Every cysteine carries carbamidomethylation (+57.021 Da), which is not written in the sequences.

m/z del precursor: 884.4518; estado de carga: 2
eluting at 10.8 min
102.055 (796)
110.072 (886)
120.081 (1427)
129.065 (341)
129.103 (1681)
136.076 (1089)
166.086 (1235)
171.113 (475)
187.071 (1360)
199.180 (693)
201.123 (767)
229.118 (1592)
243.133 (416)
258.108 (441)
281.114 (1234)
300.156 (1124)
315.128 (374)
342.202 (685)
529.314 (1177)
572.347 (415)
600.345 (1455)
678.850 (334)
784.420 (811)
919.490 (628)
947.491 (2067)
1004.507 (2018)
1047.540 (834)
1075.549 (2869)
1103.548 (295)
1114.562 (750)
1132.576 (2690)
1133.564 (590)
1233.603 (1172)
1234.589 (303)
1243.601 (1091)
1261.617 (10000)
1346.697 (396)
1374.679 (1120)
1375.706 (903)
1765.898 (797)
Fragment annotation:
1261.617 → b13
1075.549 → b11
1132.576 → b12
947.491 → b9
1004.507 → b10
229.118 → int(LD)
600.345 → b6
120.081 → immonium F
187.071 → int(GE)
166.086 → y1
281.114 → y2
529.314 → b5
300.156 → int(GEL)
1374.679 → b14
1243.601 → b13-H2O
136.076 → immonium Y
784.420 → b8
102.055 → immonium E
201.123 → int(LD-CO)
1114.562 → b12-H2O
342.202 → int(LLD)
171.113 → b2
258.108 → int(AGE)
243.133 → int(EL)
572.347 → a6
1346.697 → a14
315.128 → int(GAGE)
129.065 → int(GA)
678.850 → b14-H2O(2+)
Candidates, best first:
  LGTTRAPSYGAGELLDF	secure
Chemical formula: C79H122N20O26; Monoisotopic mass: 1766.8839 Da; Error: +2.9 ppm; Share of listed intensity explained: 82%; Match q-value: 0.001; Protein: Desmin (Des, P31001); Location: 74-90; Protein's organism: Mus musculus; Observed mass: 1766.889 Da; Stretches of unproven order: L1-G2, T3-R5, P7-S8

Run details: Origin (species): Mus musculus. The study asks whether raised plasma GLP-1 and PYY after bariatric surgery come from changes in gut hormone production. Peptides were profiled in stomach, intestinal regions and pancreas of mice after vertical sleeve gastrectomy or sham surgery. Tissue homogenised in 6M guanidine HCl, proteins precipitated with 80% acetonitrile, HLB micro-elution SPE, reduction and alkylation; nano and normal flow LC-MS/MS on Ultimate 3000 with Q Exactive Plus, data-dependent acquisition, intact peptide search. The sample: extract: 80% acetonitrile supernatant, HLB solid phase extraction, reduced and alkylated peptides. The peptides went into the measurement without being digested by a protease.